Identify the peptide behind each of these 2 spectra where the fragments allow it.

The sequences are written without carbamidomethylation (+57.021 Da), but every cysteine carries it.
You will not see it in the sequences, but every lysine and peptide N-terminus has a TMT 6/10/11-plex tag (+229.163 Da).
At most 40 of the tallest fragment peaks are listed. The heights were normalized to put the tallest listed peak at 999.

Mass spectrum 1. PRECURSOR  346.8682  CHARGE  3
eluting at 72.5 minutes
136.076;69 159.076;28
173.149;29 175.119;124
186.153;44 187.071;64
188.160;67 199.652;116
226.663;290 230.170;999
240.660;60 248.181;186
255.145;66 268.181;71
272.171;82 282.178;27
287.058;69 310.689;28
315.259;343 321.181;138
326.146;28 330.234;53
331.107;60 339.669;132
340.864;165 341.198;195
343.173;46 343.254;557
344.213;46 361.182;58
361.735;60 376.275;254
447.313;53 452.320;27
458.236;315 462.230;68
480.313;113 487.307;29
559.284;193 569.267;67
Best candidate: IHTGERP
Reliability: possible, 60%
Not ruled out: LHTGERP (unlikely, 35%)
Leucine and isoleucine cannot be told apart here.
Precursor neutral mass: 1037.583 Da
Peaks accounted for for the leading candidate:
ion	m/z
tag ion	230.170
b1	343.254
a1	315.259
y4	458.236
prec-H2O+++ 13C	341.198
y5	559.284
prec-H2O+++	340.864
y6-H2O++	339.669
b2	480.313
y2	272.171
y2-NH3	255.145
GE internal	187.071
b2++	240.660
GER internal	343.173
TG internal	159.076
b4-H2O++	310.689
b3-H2O++	282.178
a2	452.320

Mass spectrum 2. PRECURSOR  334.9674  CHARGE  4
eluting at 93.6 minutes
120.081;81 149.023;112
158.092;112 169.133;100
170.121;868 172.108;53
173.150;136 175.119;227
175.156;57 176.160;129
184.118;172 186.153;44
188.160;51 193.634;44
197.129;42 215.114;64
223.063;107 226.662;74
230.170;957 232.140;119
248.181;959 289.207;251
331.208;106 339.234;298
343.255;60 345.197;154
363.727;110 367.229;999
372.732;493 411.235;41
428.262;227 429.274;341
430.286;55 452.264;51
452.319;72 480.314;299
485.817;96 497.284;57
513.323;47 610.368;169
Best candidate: HLLKPDR
Reliability: possible, 50%
Not ruled out: HLIKPDR (possible, 50%)
Leucine and isoleucine cannot be told apart here.
Precursor neutral mass: 1335.840 Da
Peaks accounted for for the leading candidate:
ion	m/z
b1	367.229
tag ion	230.170
y4++	372.732
y5++	429.274
b2	480.314
a1	339.234
y1	175.119
b1++	184.118
y1-NH3	158.092
y4-H2O++	363.727
y6++	485.817
a2	452.319

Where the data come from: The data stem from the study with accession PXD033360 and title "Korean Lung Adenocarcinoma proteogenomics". Organism(s): Homo sapiens. Recorded for this sample: material: lung tissue; clinical group: never-smoker lung adenocarcinoma without EGFR or ALK alteration; extract: tryptic peptides, high-pH reversed-phase fraction, global proteome; fraction: 10. Protease: trypsin. Instrument = Q Exactive; fragmentation = HCD.